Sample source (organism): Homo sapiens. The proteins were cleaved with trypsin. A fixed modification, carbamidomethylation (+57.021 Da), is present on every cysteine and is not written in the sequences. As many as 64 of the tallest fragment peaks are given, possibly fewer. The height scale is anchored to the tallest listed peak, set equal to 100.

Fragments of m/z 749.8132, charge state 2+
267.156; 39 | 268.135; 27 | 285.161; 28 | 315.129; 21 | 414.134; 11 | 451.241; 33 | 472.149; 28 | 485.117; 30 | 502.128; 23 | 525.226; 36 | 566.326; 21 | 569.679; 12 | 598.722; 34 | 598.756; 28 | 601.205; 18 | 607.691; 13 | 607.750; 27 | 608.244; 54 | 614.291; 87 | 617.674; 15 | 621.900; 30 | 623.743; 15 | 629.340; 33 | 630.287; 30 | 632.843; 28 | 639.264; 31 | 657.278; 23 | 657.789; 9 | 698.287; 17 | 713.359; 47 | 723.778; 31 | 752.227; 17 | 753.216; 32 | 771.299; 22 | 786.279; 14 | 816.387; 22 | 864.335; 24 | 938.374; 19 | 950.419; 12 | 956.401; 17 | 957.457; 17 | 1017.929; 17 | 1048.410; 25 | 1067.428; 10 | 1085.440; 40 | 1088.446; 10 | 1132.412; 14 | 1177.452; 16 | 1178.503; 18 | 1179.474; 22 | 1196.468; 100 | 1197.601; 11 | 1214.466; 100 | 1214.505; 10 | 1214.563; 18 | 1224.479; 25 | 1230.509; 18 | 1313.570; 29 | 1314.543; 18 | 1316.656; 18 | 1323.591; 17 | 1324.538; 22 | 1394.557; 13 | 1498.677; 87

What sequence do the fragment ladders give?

With m/z 749.8132 and charge 2+, the precursor has a neutral mass of 1497.612 Da.

Reading from the C-terminal end, the y series starts at water plus a proton (19.018):
y ion 451.241: +432.223 = a stretch that the mass alone does not identify
y ion 614.291: +163.050 = Y
y ion 713.359: +99.068 = V
y ion 956.401: +243.042 = Y(+79.97)
y ion 1085.440: +129.039 = E
y ion 1214.466: +129.026 = E
From the last y ion up to MH+: 284.15 = maybe Q + R; order not shown

b series, reading in from the N-terminus, initial value a proton (1.007):
b ion 285.161: +284.154 = maybe Q + R; order not shown
b ion 786.279: +501.118 = a stretch that the mass alone does not identify
b ion 1048.410: +262.131 = maybe V + Y; order not shown
b ion 1177.452: +129.042 = E
b ion 1324.538: +147.086 = F
The whole peptide (MH+ - H2O) lies 156.07 above the last b ion, matching R

These singly charged ions give only part of the sequence: (284.154 Da)EEY[Phospho]VYEFR.

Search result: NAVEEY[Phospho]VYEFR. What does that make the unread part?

Gap 284.154 -> NAV (284.148)
Whole peptide: calculated 1497.618 Da, measured 1497.612.

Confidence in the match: 99%
Identified fragments:
  268.14 b3-NH3
  285.16 b3
  451.24 y3
  472.15 int(EY[Phospho]V)
  502.13 int(EEY[Phospho])
  525.23 b5-H2O
  607.75 y8 2+
  614.29 y4
  657.28 y9 2+
  713.36 y5
  786.28 b6
  938.37 y6-H2O
  956.40 y6
  1048.41 b8
  1067.43 y7-H2O
  1085.44 y7
  1177.45 b9
  1196.47 y8-H2O
  1214.47 y8
  1313.57 y9
  1324.54 b10